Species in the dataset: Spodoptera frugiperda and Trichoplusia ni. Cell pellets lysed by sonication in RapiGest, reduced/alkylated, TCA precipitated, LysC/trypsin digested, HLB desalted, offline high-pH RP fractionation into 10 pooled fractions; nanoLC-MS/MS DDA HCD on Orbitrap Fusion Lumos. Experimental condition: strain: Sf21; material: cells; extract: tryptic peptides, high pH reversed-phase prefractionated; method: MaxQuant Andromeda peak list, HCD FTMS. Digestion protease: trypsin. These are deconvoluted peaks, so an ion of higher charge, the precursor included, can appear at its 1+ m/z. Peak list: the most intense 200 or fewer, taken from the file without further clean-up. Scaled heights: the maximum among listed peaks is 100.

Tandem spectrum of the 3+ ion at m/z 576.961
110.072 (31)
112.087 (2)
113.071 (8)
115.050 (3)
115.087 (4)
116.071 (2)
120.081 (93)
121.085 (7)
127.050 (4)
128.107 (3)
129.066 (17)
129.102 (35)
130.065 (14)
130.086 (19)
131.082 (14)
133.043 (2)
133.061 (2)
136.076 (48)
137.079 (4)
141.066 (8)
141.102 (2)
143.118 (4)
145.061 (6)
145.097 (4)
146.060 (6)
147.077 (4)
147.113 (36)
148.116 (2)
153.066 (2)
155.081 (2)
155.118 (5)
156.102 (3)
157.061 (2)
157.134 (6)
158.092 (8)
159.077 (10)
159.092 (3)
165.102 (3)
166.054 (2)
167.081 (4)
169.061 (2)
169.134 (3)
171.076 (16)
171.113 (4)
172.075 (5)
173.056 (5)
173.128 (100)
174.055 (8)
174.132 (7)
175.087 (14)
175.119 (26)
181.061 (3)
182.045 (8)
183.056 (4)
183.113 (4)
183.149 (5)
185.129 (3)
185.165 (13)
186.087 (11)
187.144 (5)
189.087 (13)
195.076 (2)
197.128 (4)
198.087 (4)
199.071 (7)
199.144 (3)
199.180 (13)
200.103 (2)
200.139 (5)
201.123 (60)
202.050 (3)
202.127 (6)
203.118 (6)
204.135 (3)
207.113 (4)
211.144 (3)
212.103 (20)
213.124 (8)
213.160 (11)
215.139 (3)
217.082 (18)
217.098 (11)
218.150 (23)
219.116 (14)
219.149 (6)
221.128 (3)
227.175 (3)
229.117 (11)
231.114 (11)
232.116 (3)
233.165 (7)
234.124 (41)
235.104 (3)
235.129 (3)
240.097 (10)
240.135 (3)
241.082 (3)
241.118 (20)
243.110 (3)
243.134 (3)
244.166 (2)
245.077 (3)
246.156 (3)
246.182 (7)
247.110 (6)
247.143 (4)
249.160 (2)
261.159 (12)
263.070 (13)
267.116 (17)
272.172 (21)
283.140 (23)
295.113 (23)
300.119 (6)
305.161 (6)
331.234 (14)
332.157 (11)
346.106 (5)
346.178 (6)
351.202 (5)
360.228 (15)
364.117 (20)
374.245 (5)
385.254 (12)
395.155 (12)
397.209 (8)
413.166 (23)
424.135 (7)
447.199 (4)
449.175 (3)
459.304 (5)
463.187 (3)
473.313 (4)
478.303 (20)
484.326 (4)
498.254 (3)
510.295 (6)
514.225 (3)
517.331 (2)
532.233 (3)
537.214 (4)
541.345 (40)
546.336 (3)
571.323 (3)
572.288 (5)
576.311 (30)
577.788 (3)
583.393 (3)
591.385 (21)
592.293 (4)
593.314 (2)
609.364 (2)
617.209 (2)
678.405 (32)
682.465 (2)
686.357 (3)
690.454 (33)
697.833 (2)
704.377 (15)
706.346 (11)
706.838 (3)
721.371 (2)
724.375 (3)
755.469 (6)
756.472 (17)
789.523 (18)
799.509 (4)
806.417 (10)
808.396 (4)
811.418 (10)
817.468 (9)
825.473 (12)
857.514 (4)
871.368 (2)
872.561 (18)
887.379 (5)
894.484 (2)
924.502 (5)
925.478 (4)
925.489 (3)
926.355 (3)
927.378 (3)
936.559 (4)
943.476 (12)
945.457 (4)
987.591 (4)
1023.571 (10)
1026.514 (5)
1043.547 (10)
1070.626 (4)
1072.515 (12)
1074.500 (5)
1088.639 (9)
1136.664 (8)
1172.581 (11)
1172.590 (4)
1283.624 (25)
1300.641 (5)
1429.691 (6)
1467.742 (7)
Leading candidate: SLVEQEW(diox)FHGVLPR, 90%
Modified residues: dioxidation on W7
Elemental formula: C79H117N21O23
Calculated mass: 1727.8631 Da
Explained intensity: 28%
Bonds covered: 12 of 13
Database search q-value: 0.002
Protein match: Tyrosine-protein kinase (LOC118270045, A0A9R0D623)
Measured neutral mass: 1727.861 Da
Fragment annotation: immonium H at 110.072, immonium R-NH3 at 112.087, immonium F at 120.081, immonium F iso1 at 121.085, y(1)-NH3+ at 158.092, immonium W at 159.092, a(2)+ at 173.128, a(2)+ iso1 at 174.132, y(1)+ at 175.119, b(2)-H2O+ at 183.113, b(2)+ at 201.123, b(2)+ iso1 at 202.127, y(2)+ at 272.172, y(3)+ at 385.254, y(4)+ at 484.326, y(5)+ at 541.345, y(6)+ at 678.405, y(11)-H2O++ at 706.346, y(11)-NH3++ at 706.838, y(7)+ at 825.473, b(7)-NH3+ at 887.379, y(8)-NH3+ at 1026.514, y(8)+ at 1043.547, y(9)+ at 1172.581, y(10)-NH3+ at 1283.624, y(10)+ at 1300.641, y(11)+ at 1429.691